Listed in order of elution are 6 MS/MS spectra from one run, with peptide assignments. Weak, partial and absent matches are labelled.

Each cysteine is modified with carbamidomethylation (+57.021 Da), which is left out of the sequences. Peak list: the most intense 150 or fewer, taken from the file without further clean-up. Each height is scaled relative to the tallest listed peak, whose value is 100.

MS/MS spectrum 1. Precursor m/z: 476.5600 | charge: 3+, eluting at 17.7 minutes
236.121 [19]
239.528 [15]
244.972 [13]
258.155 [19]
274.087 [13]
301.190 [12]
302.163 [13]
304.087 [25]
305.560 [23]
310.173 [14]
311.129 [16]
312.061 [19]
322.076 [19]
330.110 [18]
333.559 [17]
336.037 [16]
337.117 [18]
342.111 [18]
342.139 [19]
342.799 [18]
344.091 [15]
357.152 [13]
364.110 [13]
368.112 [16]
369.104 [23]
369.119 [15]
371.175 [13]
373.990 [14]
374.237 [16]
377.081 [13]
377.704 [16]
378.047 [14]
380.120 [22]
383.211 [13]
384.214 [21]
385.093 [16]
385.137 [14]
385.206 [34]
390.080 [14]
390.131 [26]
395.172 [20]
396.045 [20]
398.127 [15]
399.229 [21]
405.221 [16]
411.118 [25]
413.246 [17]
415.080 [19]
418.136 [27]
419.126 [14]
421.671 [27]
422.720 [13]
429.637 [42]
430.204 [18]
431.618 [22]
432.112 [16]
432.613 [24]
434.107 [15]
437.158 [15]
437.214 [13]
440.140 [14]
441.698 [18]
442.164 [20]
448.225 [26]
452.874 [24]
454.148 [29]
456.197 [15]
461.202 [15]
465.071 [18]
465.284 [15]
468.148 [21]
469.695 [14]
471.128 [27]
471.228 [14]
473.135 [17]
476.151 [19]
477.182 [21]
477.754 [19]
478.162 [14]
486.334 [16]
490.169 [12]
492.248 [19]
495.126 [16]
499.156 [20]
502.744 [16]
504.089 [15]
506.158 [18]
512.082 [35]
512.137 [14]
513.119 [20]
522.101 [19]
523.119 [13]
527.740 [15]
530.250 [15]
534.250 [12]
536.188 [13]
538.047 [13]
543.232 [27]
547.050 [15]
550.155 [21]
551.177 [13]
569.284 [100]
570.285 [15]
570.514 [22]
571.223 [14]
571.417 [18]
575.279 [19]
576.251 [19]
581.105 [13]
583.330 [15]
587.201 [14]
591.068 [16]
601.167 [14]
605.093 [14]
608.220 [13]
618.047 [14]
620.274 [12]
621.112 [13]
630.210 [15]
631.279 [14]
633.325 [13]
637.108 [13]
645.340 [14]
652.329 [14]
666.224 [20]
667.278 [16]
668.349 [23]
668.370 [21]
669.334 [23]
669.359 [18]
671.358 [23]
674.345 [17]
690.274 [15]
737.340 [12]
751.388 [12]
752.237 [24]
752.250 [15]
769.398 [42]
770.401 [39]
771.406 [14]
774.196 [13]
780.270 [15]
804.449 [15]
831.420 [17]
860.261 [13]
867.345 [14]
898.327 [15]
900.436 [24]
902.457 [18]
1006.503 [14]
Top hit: LQNDGMTVWHAR - probable
Theoretical neutral mass: 1426.6776 Da | Mass error: -13.6 ppm
Matched peaks: 383.211 is y3; 385.206 is y6²⁺; 527.740 is y9-H2O²⁺; 569.284 is y4; 570.285 is y4 iso1; 668.349 is y5; 669.359 is y5 iso1; 751.388 is y6-H2O; 769.398 is y6; 770.401 is y6 iso1; 771.406 is y6 iso2; 900.436 is y7

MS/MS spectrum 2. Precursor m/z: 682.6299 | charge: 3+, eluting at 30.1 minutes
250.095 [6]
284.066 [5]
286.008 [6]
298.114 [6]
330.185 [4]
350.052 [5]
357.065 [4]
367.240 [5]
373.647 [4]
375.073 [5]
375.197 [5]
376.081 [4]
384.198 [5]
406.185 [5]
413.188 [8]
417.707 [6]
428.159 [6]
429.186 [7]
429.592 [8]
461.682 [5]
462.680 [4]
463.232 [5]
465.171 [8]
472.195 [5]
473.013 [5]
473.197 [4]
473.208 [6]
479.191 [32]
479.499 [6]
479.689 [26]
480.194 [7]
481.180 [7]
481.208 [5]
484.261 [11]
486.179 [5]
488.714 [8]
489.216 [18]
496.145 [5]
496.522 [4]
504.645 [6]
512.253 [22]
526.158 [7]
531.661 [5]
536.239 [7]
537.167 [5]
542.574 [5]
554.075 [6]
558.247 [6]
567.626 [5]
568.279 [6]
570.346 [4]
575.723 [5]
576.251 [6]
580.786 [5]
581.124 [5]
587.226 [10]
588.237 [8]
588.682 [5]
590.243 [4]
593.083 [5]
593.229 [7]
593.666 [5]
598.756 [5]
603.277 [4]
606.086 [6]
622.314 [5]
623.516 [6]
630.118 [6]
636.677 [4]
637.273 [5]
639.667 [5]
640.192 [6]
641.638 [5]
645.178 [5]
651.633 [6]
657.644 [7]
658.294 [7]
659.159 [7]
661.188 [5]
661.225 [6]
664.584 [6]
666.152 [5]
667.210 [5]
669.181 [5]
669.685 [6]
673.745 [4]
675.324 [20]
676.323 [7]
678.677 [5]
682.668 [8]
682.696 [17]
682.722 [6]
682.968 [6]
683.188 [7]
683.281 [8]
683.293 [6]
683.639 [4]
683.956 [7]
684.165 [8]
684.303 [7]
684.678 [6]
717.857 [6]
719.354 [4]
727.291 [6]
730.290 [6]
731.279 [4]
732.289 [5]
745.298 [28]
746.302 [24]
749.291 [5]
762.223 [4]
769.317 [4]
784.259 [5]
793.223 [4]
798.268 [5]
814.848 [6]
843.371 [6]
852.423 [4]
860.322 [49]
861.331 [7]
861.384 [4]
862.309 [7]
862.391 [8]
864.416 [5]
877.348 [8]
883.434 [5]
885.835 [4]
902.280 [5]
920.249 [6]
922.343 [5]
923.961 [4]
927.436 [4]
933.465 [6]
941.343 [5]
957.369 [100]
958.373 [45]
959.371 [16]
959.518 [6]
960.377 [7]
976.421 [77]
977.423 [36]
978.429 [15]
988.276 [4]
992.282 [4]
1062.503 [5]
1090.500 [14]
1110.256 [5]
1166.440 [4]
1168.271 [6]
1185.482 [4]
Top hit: VFHQYWDIPDGTDCHR - secure
Theoretical neutral mass: 2044.8850 Da | Mass error: -8.4 ppm
Matched peaks: 384.198 is b3; 413.188 is int FHQ; 429.186 is int HQY; 465.171 is int YWD; 479.191 is y8²⁺; 479.689 is y8²⁺ iso1; 480.194 is y8²⁺ iso2; 484.261 is a4; 486.179 is int PDGTD; 488.714 is b7²⁺; 512.253 is b4; 576.251 is int FHQY; 587.226 is y4; 593.229 is int QYWD; 658.294 is b5-NH3; 675.324 is b5; 676.323 is b5 iso1; 727.291 is y6-H2O; 745.298 is y6; 746.302 is y6 iso1; 860.322 is y7; 861.331 is y7 iso1; 957.369 is y8; 958.373 is y8 iso1; 959.371 is y8 iso2; 960.377 is y8 iso3; 976.421 is b7; 977.423 is b7 iso1; 978.429 is b7 iso2; 1185.482 is y10

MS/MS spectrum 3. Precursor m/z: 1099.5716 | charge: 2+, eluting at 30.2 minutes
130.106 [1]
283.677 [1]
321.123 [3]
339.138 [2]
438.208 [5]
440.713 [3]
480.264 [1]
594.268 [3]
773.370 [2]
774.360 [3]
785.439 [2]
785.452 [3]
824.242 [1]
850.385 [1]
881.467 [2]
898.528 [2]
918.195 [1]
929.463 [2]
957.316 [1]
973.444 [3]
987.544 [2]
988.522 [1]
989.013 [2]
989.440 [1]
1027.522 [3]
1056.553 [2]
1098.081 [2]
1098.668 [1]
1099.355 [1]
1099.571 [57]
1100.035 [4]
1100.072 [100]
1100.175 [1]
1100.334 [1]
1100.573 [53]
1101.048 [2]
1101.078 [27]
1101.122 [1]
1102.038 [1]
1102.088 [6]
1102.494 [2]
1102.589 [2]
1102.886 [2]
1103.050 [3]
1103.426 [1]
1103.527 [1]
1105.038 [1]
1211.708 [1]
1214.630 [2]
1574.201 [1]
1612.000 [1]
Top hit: SHNVPHTSEPTLIGTLGNPVK - probable
Theoretical neutral mass: 2197.1491 Da | Mass error: -9.3 ppm
Matched peaks: 321.123 is b3-H2O; 339.138 is b3; 438.208 is b4; 594.268 is b11²⁺; 773.370 is b7; 785.452 is y8; 898.528 is y9; 987.544 is y19²⁺; 989.440 is b9; 1099.571 is precursor²⁺; 1100.072 is precursor²⁺ iso1; 1100.573 is precursor²⁺ iso2; 1101.078 is precursor²⁺ iso3

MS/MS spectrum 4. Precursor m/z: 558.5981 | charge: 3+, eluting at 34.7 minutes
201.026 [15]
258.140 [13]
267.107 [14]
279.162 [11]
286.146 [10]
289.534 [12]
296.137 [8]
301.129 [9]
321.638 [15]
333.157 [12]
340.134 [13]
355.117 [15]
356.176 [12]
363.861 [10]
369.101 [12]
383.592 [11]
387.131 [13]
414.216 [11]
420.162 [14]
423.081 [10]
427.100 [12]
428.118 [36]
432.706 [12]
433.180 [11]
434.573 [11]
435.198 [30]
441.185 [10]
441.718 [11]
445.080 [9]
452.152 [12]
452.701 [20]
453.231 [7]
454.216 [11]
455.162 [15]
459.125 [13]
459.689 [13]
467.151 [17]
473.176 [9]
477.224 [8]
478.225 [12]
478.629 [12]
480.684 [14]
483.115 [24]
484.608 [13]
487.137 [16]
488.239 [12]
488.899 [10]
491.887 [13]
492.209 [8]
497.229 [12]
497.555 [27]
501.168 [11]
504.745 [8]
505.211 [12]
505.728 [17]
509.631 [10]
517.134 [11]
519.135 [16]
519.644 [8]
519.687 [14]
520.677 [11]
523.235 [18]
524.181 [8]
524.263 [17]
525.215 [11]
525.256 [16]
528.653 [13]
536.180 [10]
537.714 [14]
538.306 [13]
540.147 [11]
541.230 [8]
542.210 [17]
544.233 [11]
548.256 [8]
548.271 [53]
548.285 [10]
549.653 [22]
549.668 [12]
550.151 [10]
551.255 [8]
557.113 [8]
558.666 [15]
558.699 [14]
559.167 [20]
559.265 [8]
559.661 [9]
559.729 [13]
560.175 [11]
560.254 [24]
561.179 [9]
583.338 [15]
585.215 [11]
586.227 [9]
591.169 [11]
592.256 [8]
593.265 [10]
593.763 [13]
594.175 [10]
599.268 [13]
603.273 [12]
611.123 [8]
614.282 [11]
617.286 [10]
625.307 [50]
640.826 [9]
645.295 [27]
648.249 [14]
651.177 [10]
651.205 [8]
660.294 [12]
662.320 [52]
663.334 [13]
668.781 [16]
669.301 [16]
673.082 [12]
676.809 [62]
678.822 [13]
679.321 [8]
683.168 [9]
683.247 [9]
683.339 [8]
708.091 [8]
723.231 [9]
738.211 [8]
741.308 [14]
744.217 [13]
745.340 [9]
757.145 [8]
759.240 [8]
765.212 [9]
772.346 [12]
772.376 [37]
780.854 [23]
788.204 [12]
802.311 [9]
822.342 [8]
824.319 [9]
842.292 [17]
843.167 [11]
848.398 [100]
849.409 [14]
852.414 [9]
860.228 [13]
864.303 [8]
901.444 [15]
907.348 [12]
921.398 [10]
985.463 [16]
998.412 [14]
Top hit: IAHFGYHWNLMER - secure
Theoretical neutral mass: 1672.7933 Da | Mass error: -12.4 ppm
Matched peaks: 286.146 is y2-H2O; 435.198 is y3; 497.229 is y11³⁺; 505.211 is int HFGY; 548.285 is y4; 603.273 is y9²⁺; 645.295 is y5-NH3; 662.320 is y5; 676.809 is y10²⁺; 745.340 is y11²⁺; 772.346 is y12-NH3²⁺; 780.854 is y12²⁺; 848.398 is y6; 985.463 is y7

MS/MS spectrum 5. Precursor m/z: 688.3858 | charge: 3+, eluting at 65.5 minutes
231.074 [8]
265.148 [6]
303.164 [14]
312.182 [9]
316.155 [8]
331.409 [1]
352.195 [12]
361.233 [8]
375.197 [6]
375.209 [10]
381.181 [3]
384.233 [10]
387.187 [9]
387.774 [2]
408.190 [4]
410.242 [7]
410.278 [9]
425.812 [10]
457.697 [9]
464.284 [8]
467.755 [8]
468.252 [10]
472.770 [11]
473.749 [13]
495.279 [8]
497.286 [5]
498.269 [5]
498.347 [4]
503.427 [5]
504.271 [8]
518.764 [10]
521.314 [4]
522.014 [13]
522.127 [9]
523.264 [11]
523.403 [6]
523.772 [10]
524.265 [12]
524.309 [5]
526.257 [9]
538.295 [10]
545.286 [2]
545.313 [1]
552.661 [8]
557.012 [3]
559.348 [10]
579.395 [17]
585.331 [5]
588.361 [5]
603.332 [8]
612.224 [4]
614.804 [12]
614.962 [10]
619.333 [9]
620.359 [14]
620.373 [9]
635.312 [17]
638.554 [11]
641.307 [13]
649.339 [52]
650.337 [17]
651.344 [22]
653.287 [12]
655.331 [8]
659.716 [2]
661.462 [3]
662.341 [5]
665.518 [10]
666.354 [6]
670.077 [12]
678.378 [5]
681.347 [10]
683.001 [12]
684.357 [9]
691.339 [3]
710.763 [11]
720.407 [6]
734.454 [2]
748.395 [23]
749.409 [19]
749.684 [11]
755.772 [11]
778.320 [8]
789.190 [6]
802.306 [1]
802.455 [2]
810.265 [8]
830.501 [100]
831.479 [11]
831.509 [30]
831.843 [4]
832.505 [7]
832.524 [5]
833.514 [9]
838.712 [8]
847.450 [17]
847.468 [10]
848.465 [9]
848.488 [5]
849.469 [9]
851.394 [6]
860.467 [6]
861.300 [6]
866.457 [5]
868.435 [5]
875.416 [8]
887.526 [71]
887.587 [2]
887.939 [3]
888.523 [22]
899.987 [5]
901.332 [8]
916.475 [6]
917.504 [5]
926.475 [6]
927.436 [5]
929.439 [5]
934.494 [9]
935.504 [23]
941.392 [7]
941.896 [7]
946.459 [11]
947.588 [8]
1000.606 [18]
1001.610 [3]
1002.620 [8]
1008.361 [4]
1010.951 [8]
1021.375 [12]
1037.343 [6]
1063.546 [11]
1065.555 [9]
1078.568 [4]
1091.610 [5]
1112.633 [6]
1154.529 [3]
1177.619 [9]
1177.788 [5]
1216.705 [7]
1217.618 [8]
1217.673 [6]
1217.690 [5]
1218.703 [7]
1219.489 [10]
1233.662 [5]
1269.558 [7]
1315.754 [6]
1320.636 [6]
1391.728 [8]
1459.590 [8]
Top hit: LPGPRAVAGDIIKAATELDR - uncertain; else GLIHPDDSVKILTLSQIGR picked at isotope +1 - outside chance
Different peptides fit this precursor.
Matched peaks (top candidate): 410.242 is b9²⁺; 467.755 is b10²⁺; 521.314 is b5; 651.344 is y12²⁺; 802.455 is b9-NH3; 887.526 is b18²⁺; 916.475 is b10-H2O; 934.494 is b10; 1112.633 is y10-NH3

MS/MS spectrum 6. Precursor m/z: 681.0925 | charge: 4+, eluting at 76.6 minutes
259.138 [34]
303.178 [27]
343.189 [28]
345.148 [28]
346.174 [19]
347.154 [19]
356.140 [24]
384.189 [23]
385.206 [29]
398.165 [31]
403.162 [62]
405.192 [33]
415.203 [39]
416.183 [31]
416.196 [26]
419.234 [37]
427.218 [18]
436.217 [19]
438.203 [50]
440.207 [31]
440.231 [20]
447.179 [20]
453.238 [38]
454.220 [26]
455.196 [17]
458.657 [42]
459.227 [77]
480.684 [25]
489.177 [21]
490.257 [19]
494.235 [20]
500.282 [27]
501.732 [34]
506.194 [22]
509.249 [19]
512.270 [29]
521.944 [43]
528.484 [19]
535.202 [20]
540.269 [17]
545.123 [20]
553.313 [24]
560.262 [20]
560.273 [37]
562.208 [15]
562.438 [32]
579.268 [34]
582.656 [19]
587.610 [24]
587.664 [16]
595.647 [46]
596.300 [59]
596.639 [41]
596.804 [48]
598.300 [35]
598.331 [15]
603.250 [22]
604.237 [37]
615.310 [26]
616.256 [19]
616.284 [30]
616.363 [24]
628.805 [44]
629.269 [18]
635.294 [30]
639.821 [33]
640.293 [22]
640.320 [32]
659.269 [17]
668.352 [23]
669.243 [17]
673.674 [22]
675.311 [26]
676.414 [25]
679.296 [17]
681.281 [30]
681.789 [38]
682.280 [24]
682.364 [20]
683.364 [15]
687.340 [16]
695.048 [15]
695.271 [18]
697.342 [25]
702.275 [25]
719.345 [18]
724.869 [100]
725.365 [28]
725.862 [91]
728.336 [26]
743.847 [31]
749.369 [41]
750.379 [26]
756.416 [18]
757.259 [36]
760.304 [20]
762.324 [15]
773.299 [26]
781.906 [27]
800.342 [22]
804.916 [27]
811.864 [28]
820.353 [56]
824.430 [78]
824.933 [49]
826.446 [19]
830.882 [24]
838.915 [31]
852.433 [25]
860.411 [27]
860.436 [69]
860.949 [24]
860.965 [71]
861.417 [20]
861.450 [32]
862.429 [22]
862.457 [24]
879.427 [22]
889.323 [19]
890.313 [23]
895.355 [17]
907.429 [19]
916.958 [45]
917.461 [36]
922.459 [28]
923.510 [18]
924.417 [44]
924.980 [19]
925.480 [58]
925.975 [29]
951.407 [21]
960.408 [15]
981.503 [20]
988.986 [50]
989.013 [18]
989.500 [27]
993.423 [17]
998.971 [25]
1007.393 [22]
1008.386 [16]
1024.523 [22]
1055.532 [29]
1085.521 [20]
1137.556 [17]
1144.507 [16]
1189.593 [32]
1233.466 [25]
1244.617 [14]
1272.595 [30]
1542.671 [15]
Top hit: LVMDTWQQASLAVSHMVAAEIHQR - probable
Theoretical neutral mass: 2720.3527 Da | Mass error: -4.3 ppm
Matched peaks: 303.178 is y2; 440.231 is y3; 459.227 is b4; 553.313 is y4; 560.273 is b5; 596.300 is y10²⁺; 596.804 is y10²⁺ iso1; 639.821 is y11²⁺; 640.320 is y11²⁺ iso1; 724.869 is y13²⁺; 725.365 is y13²⁺ iso1; 728.336 is b6-H2O; 824.430 is y7; 860.436 is y16²⁺; 923.510 is y8; 1189.593 is y21²⁺

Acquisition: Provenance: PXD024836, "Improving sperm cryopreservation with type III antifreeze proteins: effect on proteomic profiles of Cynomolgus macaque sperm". Recorded for this sample: organism: Macaca fascicularis; material: sperm. Peptides were generated by digestion with trypsin. Acquisition was done on timsTOF Pro.